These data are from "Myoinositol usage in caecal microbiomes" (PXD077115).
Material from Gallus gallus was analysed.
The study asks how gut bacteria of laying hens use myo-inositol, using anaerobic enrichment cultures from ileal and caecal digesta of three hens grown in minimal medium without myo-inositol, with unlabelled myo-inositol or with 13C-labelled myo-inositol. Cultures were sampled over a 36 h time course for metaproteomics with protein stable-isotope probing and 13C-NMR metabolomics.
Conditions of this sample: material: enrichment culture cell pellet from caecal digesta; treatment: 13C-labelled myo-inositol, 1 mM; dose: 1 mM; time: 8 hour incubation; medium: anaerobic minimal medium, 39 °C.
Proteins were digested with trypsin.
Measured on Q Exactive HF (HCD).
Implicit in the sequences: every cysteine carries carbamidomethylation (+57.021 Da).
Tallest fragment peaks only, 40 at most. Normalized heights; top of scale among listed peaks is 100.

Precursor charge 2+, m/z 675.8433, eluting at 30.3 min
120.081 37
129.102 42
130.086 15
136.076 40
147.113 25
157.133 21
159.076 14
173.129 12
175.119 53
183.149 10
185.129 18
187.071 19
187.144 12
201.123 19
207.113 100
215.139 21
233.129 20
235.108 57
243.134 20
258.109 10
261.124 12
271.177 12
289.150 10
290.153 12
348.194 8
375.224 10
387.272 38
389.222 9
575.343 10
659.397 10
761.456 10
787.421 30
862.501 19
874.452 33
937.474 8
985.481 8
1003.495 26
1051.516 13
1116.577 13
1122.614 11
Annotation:
  147.113 y1
  375.224 y3
  575.343 y5
  787.421 y7
  874.452 y8
  1003.495 y9
  1116.577 y10
  235.108 b2
  348.194 b3
  129.102 y1-H2O
  130.086 y1-NH3
  985.481 y9-H2O
  207.113 a2
  173.129 internal-SL-CO
  201.123 internal-SL
  215.139 internal-IE-CO
  243.134 internal-IE
  120.081 F immonium
Peptide call: SFIESPDSLVEK
Match confidence: firm, 99%
Precursor error: +0.4 ppm
Explained intensity: 56%
Backbone bonds with an ion: 7 of 11
Order taken from the database: S1-F2, P6-D7, S8-L9, V10-E11